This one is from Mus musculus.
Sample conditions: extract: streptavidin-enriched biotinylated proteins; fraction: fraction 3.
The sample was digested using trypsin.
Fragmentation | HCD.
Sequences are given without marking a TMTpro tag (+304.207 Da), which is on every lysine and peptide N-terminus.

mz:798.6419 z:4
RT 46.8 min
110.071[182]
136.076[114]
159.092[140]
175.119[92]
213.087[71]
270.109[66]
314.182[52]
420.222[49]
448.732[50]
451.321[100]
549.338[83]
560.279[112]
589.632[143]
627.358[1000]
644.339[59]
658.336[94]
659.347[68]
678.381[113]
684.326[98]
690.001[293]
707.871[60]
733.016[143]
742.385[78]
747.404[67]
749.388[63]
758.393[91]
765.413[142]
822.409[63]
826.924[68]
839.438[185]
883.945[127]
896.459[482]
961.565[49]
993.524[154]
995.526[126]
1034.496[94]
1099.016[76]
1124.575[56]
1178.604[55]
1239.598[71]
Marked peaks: y1 +R at 175.119; y5 at 627.358; y5(2+) at 314.182; y6 +D at 742.385; y7 +P at 839.438; y7(2+) at 420.222; y8 +G at 896.459; y8(2+) at 448.732; y9 +V at 995.526; y10 +E at 1124.575; y11 +D at 1239.598; b2 +PF at 549.338; b3 +E at 678.381; b4 +S at 765.413; b6 +ID at 993.524; b8 +QG at 1178.604; b9(2+) +H at 658.336; b10(2+) +V at 707.871; b11(2+) +T at 758.393; b12(2+) +H at 826.924; b13(2+) +N at 883.945; b13(3+) at 589.632; b15(2+) +WD at 1034.496; b15(3+) at 690.001; b16(2+) +E at 1099.016; b16(3+) at 733.016; y7-NH3 at 822.409; b4-H2O at 747.404; b11-H2O(2+) at 749.388; internal-PD at 213.087; internal-GPD at 270.109; immonium H at 110.071; immonium W at 159.092
Peptide: PFESIDQGHVTHNWDEVGPDPNQLR (99%)
Mods: only the fixed ones; Elemental formula: C134[13C]7H208N38[15N]2O45; Theoretical neutral mass: 3190.5393 Da; Explained intensity: 88%; Bond coverage: 18 of 24; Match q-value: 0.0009; Protein: Homogentisate 1,2-dioxygenase (Hgd, O09173); Location: 72-96; Species: Mus musculus; Observed mass: 3190.538 Da; Order not fixed by the main ion series: P1-F2, I5-D6, Q7-G8, P21-L24